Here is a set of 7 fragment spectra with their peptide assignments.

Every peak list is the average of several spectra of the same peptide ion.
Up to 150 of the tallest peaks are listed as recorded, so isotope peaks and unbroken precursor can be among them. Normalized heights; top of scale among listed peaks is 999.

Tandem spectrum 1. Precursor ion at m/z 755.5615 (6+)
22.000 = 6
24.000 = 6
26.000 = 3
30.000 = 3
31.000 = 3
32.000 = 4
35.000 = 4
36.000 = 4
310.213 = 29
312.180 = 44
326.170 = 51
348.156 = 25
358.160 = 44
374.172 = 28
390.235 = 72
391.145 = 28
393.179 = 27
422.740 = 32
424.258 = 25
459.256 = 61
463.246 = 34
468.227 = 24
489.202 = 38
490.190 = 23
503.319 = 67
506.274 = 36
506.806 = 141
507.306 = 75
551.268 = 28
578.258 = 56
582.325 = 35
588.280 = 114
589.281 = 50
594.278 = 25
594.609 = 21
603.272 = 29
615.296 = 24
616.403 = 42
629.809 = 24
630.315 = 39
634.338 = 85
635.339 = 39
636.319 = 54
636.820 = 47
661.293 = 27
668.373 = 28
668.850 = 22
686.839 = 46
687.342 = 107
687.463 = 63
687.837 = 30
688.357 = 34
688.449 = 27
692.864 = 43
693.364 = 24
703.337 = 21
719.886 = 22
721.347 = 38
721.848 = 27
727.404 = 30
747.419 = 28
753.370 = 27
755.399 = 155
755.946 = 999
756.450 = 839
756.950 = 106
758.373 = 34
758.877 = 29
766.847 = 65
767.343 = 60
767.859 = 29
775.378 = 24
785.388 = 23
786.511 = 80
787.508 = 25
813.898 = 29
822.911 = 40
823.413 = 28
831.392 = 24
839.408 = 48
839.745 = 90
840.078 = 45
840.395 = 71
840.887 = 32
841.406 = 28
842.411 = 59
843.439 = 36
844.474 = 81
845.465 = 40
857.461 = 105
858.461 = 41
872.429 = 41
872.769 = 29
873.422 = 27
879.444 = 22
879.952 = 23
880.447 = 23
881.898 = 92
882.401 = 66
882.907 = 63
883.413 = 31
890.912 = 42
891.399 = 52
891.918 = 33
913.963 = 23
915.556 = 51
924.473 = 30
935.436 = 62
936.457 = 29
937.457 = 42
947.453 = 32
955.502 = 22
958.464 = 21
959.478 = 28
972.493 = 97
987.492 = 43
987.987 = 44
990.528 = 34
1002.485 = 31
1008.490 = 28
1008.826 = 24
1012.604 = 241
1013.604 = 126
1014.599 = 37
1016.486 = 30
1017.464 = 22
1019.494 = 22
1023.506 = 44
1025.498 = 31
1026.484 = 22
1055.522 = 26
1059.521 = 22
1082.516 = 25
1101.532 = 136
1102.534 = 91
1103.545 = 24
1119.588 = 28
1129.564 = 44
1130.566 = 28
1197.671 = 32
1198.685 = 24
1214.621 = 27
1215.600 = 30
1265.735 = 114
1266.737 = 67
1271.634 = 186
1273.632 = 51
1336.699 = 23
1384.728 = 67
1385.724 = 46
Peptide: ARDGKLTAGEMQGGC[+57.0215]FTISSIGGLGTTHFAPIVNAPEVAILGVSK, 90%
What each peak is: internal-PIV (310.213), b(6)-18(2+) (312.180), internal-PEV (326.170), y(4) (390.235), internal-PIVN (424.258), y(5) (503.319), y(10)(2+) (506.806), y(10)(2+) M+1 (507.306), b(17)(3+) (594.278), b(17)(3+) M+1 (594.609), y(6) (616.403), b(12)(2+) (629.809), b(14)(2+) (686.839), b(15)(2+) (766.847), b(15)(2+) M+1 (767.343), y(8) (786.511), y(8) M+1 (787.508), b(16)-18(2+) (831.392), b(16)(2+) (840.395), b(16)(2+) M+1 (840.887), b(17)-18(2+) (881.898), b(17)-18(2+) M+1 (882.401), b(17)-18(2+) M+2 (882.907), b(17)-18(2+) M+3 (883.413), b(17)(2+) (890.912), b(17)(2+) M+1 (891.399), y(9) (915.556), b(28)(3+) (935.436), b(18)(2+) (947.453), y(10) (1012.604), y(10) M+1 (1013.604), y(10) M+2 (1014.599), b(20)-18(2+) (1025.498), b(21)-17(2+) (1082.516), y(12) (1197.671), y(12) M+1 (1198.685), y(26)-18(2+) (1265.735)

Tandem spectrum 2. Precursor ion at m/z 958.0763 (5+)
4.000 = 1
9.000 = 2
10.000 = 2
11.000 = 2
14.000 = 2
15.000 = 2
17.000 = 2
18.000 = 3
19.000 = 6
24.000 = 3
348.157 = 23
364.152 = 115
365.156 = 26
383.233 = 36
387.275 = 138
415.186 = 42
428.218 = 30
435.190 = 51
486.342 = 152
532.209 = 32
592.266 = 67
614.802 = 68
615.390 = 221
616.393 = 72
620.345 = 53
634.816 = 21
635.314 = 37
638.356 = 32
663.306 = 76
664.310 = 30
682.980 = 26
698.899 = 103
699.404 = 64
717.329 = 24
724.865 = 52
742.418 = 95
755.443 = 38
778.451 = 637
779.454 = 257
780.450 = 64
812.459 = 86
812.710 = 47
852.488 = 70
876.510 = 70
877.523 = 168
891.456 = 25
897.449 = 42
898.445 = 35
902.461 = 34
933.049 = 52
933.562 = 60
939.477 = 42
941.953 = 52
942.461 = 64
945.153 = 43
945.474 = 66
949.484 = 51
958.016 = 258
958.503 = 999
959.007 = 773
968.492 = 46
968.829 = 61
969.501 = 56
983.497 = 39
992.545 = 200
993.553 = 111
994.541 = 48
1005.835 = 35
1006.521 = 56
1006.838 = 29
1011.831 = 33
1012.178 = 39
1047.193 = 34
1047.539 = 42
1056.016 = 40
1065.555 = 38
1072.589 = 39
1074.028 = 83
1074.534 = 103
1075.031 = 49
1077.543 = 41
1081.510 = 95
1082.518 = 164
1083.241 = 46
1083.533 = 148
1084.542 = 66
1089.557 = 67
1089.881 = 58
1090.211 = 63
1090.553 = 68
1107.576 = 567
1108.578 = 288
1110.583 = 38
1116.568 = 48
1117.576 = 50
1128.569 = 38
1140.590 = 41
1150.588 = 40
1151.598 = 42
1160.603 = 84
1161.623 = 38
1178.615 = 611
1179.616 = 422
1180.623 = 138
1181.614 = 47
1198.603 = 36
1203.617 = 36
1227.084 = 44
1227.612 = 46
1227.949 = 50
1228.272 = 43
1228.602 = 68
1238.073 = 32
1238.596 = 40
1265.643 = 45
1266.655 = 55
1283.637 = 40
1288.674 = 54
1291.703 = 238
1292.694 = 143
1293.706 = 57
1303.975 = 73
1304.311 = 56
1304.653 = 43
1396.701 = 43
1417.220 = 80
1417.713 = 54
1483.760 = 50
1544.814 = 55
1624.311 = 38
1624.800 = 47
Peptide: DISFEAPN[+0.9840]APHVFQKDWQPEVKLDLDTASSQLADDVYEVVLR, 85% / none of these, 15%
What each peak is: internal-FEA (348.157), internal-SFE (364.152), internal-SFE M+1 (365.156), y(3) (387.275), internal-LADD (415.186), internal-QLAD (428.218), internal-SFEA (435.190), y(4) (486.342), b(5) (592.266), y(5) (615.390), y(5) M+1 (616.393), a(6) (635.314), b(6) (663.306), b(6) M+1 (664.310), y(6) (778.451), y(6) M+1 (779.454), y(6) M+2 (780.450), y(7) (877.523), b(25)(3+) (969.501), y(8) (992.545), y(8) M+1 (993.553), y(8) M+2 (994.541), y(9)-18 (1089.557), y(9)-18 M+1 (1090.553), y(9) (1107.576), y(9) M+1 (1108.578), y(10)-18 (1160.603), y(10)-18 M+1 (1161.623), y(10) (1178.615), y(10) M+1 (1179.616), y(10) M+2 (1180.623), y(10) M+3 (1181.614), b(32)(3+) (1203.617), b(34)(3+) (1265.643), y(11) (1291.703), y(11) M+1 (1292.694), y(11) M+2 (1293.706), b(35)(3+) (1303.975), b(35)(3+) M+1 (1304.311), b(35)(3+) M+2 (1304.653)

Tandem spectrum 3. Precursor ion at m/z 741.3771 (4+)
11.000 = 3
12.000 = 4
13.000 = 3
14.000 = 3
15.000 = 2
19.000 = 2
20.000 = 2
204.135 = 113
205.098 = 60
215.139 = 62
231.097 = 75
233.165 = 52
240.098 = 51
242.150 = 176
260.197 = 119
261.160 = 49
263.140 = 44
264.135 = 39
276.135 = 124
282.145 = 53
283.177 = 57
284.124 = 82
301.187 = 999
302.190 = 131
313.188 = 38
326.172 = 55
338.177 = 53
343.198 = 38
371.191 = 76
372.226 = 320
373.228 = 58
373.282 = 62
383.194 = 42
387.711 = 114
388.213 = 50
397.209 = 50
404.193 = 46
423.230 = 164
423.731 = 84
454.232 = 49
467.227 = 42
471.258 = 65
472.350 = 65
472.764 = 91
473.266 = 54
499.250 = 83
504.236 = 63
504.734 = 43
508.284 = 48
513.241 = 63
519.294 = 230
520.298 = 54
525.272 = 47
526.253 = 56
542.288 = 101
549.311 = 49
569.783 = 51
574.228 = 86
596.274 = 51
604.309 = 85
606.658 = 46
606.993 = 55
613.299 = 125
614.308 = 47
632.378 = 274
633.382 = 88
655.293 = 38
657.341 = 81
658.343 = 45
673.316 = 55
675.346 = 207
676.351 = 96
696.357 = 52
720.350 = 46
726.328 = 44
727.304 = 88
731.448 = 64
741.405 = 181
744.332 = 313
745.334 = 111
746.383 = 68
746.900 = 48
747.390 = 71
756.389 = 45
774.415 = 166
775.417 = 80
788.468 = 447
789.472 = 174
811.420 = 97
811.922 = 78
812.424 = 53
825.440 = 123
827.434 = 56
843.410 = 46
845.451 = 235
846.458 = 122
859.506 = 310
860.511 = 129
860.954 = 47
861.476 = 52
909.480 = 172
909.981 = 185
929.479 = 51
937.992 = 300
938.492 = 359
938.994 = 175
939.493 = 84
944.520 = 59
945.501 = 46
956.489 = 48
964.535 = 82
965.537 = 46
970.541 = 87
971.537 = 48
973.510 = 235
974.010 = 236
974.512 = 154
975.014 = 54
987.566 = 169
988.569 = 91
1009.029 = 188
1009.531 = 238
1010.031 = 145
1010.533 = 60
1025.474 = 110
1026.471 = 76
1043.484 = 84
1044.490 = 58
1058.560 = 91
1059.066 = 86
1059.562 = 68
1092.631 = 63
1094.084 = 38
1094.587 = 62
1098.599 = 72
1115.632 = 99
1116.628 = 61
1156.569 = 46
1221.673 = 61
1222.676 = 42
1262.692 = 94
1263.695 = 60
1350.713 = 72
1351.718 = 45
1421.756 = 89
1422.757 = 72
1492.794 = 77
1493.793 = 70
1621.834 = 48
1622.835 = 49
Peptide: AVAEGANMPTTIEATELFQ[+0.9840]QAGVLFAPGK, 95%
What each peak is: y(2) (204.135), internal-TI (215.139), internal-TE (231.097), internal-LF-28 (233.165), b(3) (242.150), internal-LF (261.160), y(3)-18 (283.177), y(3) (301.187), y(3) M+1 (302.190), a(4) (343.198), b(4) (371.191), y(4) (372.226), y(4) M+1 (373.228), a(6) (471.258), b(6) (499.250), y(5) (519.294), y(5) M+1 (520.298), internal-PTTIE (542.288), b(7)-17 (596.274), b(7) (613.299), b(7) M+1 (614.308), y(6) (632.378), y(6) M+1 (633.382), b(8)-18 (726.328), b(8)-17 (727.304), y(7) (731.448), b(8) (744.332), b(8) M+1 (745.334), y(8) (788.468), y(8) M+1 (789.472), y(9) (859.506), y(9) M+1 (860.511), y(10)-17 (970.541), y(10)-17 M+1 (971.537), y(10) (987.566), y(10) M+1 (988.569), b(11)-18 (1025.474), b(11)-18 M+1 (1026.471), b(11) (1043.484), b(11) M+1 (1044.490), b(12) (1156.569)

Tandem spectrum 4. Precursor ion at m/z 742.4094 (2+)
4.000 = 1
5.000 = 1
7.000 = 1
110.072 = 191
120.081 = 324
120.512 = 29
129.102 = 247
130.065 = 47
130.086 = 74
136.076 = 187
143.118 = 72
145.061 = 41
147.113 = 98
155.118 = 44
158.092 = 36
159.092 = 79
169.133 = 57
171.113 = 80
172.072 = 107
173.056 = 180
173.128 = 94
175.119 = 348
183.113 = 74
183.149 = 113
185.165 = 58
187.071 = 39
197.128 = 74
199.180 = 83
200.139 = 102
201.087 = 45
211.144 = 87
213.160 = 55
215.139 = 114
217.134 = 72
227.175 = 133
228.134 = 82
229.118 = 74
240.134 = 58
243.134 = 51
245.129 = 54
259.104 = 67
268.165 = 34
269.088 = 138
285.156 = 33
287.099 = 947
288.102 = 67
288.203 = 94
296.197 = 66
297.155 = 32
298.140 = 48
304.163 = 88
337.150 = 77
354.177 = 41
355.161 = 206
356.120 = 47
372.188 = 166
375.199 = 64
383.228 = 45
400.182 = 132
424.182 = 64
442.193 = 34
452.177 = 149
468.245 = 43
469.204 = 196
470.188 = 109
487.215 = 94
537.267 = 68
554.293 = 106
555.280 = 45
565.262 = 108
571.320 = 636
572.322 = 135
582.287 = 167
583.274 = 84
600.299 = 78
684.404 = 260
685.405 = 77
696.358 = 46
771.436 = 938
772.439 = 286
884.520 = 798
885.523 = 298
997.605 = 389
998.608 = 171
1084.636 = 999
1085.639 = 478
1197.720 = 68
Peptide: DGNISLLSLPVAER, 99%
What each peak is: internal-VA-28 (143.118), a(2) (145.061), y(1)-17 (158.092), internal-PV-28 (169.133), internal-VA (171.113), internal-GN (172.072), b(2) (173.056), y(1) (175.119), internal-LP-28 (183.149), internal-PV (197.128), internal-LL-28 (199.180), internal-NI-28 (200.139), internal-AE (201.087), internal-LP (211.144), internal-LL (227.175), internal-NI (228.134), a(3) (259.104), internal-PVA (268.165), b(3)-18 (269.088), internal-GNI (285.156), b(3) (287.099), b(3) M+1 (288.102), y(2) (304.163), a(4) (372.188), y(3) (375.199), b(4) (400.182), b(5)-18 (469.204), b(5)-17 (470.188), b(5) (487.215), y(5)-17 (554.293), y(5) (571.320), y(5) M+1 (572.322), b(6)-18 (582.287), b(6)-17 (583.274), b(6) (600.299), y(6) (684.404), y(6) M+1 (685.405), b(7)-17 (696.358), y(7) (771.436), y(7) M+1 (772.439), y(8) (884.520), y(8) M+1 (885.523), y(9) (997.605), y(9) M+1 (998.608), y(10) (1084.636), y(10) M+1 (1085.639), y(11) (1197.720)

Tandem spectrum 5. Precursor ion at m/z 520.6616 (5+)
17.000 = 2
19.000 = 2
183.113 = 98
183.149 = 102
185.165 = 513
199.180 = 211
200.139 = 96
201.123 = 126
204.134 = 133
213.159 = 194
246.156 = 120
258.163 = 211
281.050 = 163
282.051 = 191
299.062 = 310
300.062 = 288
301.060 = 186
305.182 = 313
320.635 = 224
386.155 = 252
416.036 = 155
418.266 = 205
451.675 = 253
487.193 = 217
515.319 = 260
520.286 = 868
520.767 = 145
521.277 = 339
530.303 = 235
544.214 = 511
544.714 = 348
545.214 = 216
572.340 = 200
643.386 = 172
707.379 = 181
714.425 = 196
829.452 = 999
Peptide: C[+57.0215]REHGMMANIEIKPTTGTGPLTGK, 90%
What each peak is: y(4)-17(2+) (201.123), y(2) (204.134), y(5)(2+) (258.163), y(3) (305.182), b(5)(2+) (320.635), b(6)(2+) (386.155), y(4) (418.266), b(7)(2+) (451.675), b(8)(2+) (487.193), y(5) (515.319), b(9)(2+) (544.214), b(9)(2+) M+1 (544.714), b(9)(2+) M+2 (545.214), y(6) (572.340)

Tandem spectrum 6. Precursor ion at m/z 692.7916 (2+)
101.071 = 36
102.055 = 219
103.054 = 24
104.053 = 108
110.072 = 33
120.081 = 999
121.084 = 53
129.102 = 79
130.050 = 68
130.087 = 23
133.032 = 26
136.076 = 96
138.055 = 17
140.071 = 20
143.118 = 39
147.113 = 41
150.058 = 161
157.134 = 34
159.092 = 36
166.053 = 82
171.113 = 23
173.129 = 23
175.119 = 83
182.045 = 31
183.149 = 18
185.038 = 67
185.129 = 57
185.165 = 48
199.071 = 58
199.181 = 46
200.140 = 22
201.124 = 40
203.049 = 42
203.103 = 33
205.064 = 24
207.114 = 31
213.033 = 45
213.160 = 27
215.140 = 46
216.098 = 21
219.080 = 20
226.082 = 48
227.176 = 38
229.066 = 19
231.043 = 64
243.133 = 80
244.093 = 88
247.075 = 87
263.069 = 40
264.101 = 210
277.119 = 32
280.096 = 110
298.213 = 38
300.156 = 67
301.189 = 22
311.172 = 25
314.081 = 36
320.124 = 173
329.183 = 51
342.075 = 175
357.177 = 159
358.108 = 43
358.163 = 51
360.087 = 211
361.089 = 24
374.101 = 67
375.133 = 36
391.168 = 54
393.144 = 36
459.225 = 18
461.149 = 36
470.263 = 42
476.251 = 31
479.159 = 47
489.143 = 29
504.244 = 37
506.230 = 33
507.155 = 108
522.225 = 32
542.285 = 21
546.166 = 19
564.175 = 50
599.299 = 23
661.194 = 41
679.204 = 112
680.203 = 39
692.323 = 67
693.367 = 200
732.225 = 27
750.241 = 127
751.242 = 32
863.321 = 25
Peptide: C[+39.9949]SEFGDAIIKN[+0.9840]M[+15.9949], 99%
What each peak is: E immonium (102.055), M immonium (104.053), F immonium (120.081), F immonium M+1 (121.084), y(1) (166.053), a(2) (203.049), b(2)-18 (213.033), b(2) (231.043), internal-GDA (244.093), y(2)-18 (263.069), internal-AII (298.213), internal-DAI (300.156), internal-FGD (320.124), b(3)-18 (342.075), internal-GDAI (357.177), b(3) (360.087), b(3) M+1 (361.089), y(3)-18 (391.168), a(4) (479.159), b(4)-18 (489.143), y(9)-18(2+) (504.244), b(4) (507.155), b(5)-18 (546.166), b(5) (564.175), b(6)-18 (661.194), b(6) (679.204), b(6) M+1 (680.203), b(7)-18 (732.225), b(7) (750.241), b(7) M+1 (751.242), b(8) (863.321)

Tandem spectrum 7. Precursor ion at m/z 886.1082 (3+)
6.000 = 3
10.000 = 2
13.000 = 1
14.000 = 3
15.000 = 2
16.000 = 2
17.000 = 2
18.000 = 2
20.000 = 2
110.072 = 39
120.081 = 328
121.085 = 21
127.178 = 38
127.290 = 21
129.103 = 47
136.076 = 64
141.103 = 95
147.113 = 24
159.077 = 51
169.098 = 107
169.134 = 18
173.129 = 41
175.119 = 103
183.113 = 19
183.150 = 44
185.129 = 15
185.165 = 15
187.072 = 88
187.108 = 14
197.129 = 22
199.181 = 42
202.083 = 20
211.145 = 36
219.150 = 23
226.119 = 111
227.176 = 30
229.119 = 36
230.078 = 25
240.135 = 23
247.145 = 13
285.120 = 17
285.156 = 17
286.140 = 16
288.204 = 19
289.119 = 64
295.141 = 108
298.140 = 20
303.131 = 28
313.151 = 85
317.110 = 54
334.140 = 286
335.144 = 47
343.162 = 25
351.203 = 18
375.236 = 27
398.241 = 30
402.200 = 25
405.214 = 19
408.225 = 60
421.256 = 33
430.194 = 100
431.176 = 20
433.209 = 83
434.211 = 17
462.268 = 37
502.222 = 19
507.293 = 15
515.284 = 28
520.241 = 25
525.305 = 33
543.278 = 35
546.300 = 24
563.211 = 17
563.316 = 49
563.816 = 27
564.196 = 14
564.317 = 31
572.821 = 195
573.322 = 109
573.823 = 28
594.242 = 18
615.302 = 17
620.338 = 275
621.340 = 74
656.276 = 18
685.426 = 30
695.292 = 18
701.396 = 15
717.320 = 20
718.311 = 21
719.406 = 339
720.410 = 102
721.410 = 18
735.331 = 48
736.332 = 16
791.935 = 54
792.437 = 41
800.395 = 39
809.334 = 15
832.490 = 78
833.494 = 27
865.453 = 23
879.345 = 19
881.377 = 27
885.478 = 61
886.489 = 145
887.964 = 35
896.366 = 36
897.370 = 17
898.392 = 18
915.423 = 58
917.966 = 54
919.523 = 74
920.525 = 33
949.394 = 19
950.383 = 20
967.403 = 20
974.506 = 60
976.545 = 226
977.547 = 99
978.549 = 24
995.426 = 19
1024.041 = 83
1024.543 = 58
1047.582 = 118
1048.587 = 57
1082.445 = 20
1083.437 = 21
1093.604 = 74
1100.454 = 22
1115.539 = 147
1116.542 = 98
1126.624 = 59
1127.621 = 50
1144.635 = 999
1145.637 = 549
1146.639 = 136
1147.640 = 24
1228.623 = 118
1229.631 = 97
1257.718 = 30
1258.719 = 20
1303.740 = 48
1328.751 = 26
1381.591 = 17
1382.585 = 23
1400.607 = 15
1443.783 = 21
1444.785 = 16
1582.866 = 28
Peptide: DAFVSNTYDSLDALPAGSIVGTSSLR, 99%
What each peak is: F immonium (120.081), F immonium M+1 (121.085), Y immonium (136.076), internal-PA-28 (141.103), a(2) (159.077), internal-PA (169.098), y(1) (175.119), internal-LP-28 (183.150), internal-AL (185.129), b(2) (187.072), internal-VS (187.108), internal-SN (202.083), internal-LP (211.145), internal-FV-28 (219.150), internal-PAG (226.119), internal-LD (229.119), internal-FV (247.145), internal-SNT-18 (285.120), y(2) (288.204), internal-SNT (303.131), internal-PAGS (313.151), b(3) (334.140), b(3) M+1 (335.144), y(7)-18(2+) (351.203), y(3) (375.236), internal-VSNT (402.200), a(4) (405.214), internal-DSLD (431.176), b(4) (433.209), b(4) M+1 (434.211), y(4) (462.268), y(11)-18(2+) (515.284), b(5) (520.241), internal-PAGSIV (525.305), y(5) (563.316), y(5) M+1 (564.317), y(12)(2+) (572.821), y(12)(2+) M+1 (573.322), y(12)(2+) M+2 (573.823), y(6) (620.338), y(6) M+1 (621.340), y(7)-18 (701.396), b(7)-18 (717.320), b(7)-17 (718.311), y(7) (719.406), y(7) M+1 (720.410), y(7) M+2 (721.410), b(7) (735.331), b(7) M+1 (736.332), y(8) (832.490), y(8) M+1 (833.494), b(8)-17 (881.377), b(8) (898.392), y(9) (919.523), y(9) M+1 (920.525), y(10) (976.545), y(10) M+1 (977.547), y(10) M+2 (978.549), y(11) (1047.582), y(11) M+1 (1048.587), b(10)-18 (1082.445), b(10)-17 (1083.437), b(10) (1100.454), y(12)-18 (1126.624), y(12)-18 M+1 (1127.621), y(12) (1144.635), y(12) M+1 (1145.637), y(12) M+2 (1146.639), y(12) M+3 (1147.640), y(13) (1257.718), y(13) M+1 (1258.719), y(14) (1328.751), b(13)-18 (1381.591), b(13)-17 (1382.585), y(15) (1443.783), y(15) M+1 (1444.785)

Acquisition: This sample is of Escherichia coli origin. Fragmentation used: HCD.